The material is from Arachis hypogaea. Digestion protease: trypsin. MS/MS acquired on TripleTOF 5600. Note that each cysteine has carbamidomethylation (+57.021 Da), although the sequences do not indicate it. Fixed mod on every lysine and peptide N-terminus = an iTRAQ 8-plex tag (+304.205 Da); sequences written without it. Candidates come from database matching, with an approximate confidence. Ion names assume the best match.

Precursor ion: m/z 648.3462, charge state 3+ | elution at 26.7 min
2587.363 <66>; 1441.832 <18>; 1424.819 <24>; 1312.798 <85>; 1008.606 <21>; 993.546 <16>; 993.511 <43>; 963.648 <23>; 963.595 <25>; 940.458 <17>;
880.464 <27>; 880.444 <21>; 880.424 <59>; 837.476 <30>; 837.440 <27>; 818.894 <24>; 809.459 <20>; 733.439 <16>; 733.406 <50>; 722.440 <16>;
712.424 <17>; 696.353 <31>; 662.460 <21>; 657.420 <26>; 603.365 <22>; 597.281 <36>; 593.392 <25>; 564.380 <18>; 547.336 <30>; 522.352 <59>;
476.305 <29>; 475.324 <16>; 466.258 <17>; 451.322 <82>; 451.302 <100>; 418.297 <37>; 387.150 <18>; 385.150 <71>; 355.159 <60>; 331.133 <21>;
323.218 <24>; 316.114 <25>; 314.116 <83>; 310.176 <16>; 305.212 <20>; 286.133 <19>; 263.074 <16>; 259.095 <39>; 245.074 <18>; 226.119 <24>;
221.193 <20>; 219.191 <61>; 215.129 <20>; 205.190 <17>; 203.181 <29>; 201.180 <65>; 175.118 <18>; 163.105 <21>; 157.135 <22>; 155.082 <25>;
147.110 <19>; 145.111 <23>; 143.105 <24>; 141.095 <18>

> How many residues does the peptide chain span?
It has 12 residues.

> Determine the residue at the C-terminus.
Lysine, symbol K.

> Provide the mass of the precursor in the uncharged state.
1942.017 Da; that is (m/z − 1.00728) times 3.

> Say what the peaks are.
305.212 -> cleaved tag; 418.297 -> b1; 451.322 -> y1; 522.352 -> y2; 547.336 -> b2; 593.392 -> y3; 722.440 -> y4; 733.406 -> b4; 837.476 -> y5; 880.444 -> b5; 993.511 -> b6

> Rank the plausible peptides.
LEADM[Oxidation]LLDEAAK [confident]

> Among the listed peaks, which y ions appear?
y1, y2, y3, y4 and y5.

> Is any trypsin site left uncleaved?
No site was missed.

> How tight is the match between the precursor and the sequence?
The calculated m/z equals 648.3587; accordingly, the error equals -19.3 ppm.